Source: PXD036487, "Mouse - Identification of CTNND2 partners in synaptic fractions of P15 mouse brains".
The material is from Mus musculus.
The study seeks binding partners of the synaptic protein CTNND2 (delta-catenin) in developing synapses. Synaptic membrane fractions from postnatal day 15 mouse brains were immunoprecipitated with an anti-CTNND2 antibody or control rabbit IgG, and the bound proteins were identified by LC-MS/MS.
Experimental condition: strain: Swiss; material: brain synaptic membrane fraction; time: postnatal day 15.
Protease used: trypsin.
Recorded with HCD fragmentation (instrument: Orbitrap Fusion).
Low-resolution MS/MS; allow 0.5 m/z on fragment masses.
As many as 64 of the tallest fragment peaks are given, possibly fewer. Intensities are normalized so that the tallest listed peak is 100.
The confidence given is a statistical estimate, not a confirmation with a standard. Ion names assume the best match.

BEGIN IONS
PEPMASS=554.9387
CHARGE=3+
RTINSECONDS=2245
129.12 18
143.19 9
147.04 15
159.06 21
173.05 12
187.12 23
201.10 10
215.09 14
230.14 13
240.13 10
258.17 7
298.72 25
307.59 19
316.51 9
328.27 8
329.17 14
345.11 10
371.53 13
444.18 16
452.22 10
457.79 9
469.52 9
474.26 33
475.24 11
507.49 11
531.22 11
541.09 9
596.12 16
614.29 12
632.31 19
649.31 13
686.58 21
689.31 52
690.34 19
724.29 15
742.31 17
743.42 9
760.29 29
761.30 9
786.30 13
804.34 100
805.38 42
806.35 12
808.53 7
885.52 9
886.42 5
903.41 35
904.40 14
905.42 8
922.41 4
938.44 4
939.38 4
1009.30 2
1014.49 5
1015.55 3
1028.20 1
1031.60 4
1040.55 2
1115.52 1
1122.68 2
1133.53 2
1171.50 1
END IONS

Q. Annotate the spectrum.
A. 129.12 [y1-H2O]; 147.04 [y1]; 159.06 [a2]; 187.12 [b2]; 230.14 [a3]; 240.13 [b3-H2O]; 258.17 [b3]; 329.17 [b4]; 345.11 [y7 2+]; 444.18 [b5]; 452.22 [y9 2+]; 474.26 [y4]; 475.24 [y4 M+1]; 531.22 [b6]; 614.29 [b7-H2O or y6-H2O]; 632.31 [y6]; 689.31 [y7]; 690.34 [y7 M+1]; 742.31 [b8-H2O]; 743.42 [b8-H2O M+1]; 760.29 [b8]; 761.30 [b8 M+1]; 786.30 [y8-H2O]; 804.34 [y8]; 805.38 [y8 M+1]; 903.41 [y9]; 904.40 [y9 M+1]; 1171.50 [b13-H2O]

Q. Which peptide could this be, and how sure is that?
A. VSAADSTQVDGGTPMVK
Conf.: 99%

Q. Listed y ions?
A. y1, y4, y6, y7, y8 and y9.

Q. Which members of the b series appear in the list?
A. b2, b3, b4, b5, b6 and b8.